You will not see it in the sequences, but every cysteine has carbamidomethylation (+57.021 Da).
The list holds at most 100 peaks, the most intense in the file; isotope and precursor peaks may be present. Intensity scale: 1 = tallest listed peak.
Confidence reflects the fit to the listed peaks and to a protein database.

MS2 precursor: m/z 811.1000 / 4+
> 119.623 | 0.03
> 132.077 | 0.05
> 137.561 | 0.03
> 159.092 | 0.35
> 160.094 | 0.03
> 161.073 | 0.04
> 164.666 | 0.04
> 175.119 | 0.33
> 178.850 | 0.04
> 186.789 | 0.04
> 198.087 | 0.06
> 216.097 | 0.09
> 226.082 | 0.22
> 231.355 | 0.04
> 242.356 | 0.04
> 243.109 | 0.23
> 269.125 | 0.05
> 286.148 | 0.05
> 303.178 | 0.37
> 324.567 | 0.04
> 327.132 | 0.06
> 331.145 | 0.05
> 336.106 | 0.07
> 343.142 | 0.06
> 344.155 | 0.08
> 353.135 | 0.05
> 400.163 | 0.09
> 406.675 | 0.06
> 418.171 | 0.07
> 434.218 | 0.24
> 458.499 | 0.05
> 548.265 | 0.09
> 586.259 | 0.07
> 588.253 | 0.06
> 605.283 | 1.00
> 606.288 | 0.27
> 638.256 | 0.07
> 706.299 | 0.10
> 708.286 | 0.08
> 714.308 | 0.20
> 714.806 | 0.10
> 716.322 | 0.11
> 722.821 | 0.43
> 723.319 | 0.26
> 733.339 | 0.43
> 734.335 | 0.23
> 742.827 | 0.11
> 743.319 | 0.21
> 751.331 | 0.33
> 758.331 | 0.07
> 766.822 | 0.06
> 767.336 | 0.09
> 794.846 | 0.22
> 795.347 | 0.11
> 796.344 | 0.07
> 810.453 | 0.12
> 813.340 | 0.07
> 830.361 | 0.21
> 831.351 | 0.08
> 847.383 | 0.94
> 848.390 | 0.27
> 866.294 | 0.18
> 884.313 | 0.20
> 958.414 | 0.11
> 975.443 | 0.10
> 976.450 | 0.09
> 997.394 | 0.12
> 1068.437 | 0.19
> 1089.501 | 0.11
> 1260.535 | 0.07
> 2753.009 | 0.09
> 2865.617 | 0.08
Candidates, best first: {"SSWGMM(ox)GMLASQQNQSGPSGNNQNQGNMQR": "40%", "SSWGMMGM(ox)LASQQNQSGPSGNNQNQGNMQR": "35%", "SSWGM(ox)MGMLASQQNQSGPSGNNQNQGNMQR": "25%"}
The peaks do not settle the modification site.
Source protein: TAR DNA-binding protein 43 (TARDBP, Q13148) | Residues: 332-361 | Taxon: Homo sapiens | Neutral mass: 3240.371 Da
Peak annotations (best match): y1 at 175.119, y2 at 303.178, y3 at 434.218, y4 at 548.265, y5 at 605.283, y6 at 733.339, y7 at 847.383, y8 at 975.443, y13^2+ at 722.821, y14^2+ at 751.331, y15^2+ at 794.846, b4 at 418.171, b8 at 884.313, b9 at 997.394, b10 at 1068.437, y2-17 at 286.148, y5-17 at 588.253, y7-17 at 830.361, y8-17 at 958.414, y13-17^2+ at 714.308, b3-18 at 343.142, b4-18 at 400.163, b8-18 at 866.294, SQ-18 internal at 198.087, SQ internal at 216.097, QN internal at 243.109, GMM(ox) internal at 336.106, SQQ internal at 344.155, W immonium at 159.092, W immonium M+1 at 160.094, y5 M+1 at 606.288, y13-17^2+ M+1 at 714.806, y13^2+ M+1 at 723.319, y15^2+ M+1 at 795.347, y7 M+1 at 848.390, y8 M+1 at 976.450

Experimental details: Organism: Homo sapiens. How were the ions fragmented? By HCD.